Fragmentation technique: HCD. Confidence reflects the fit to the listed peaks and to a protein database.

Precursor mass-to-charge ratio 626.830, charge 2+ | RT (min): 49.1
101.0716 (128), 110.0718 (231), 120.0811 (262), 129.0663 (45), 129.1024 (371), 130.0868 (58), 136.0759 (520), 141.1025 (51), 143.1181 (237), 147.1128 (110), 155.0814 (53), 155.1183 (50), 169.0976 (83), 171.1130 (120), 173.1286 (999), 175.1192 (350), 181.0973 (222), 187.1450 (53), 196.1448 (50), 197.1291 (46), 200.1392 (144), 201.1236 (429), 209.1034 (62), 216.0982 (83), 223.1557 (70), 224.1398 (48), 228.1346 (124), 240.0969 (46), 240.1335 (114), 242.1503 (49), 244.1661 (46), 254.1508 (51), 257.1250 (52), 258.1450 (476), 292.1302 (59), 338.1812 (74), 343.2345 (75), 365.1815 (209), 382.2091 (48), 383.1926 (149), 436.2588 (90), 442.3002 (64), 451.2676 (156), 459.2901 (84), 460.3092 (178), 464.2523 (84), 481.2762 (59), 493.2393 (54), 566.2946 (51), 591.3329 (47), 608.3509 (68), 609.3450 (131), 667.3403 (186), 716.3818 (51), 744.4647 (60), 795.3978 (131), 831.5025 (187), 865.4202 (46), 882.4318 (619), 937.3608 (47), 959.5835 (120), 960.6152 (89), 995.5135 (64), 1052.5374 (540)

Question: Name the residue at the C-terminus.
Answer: Arginine (R)

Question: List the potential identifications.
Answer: SLGLSQTDIYR
Certainty: high

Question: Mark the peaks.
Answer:
101.07	Imm-Q
136.08	Imm-Y
143.12	int(LG-CO)
171.11	int(LG)
173.13	a2
175.12	y1
201.12	b2
216.10	int(SQ)
240.13	b3-H2O
258.15	b3
338.18	y2
451.27	y3
566.29	y4
667.34	y5
795.40	y6
882.43	y7
995.51	y8
1052.54	y9

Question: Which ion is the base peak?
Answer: m/z 173.1286 = a2; the first 2 residues (SL), charge 1+, minus CO.

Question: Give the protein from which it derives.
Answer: Death domain-containing protein CRADD (CRADD, P78560), residues 137 to 147.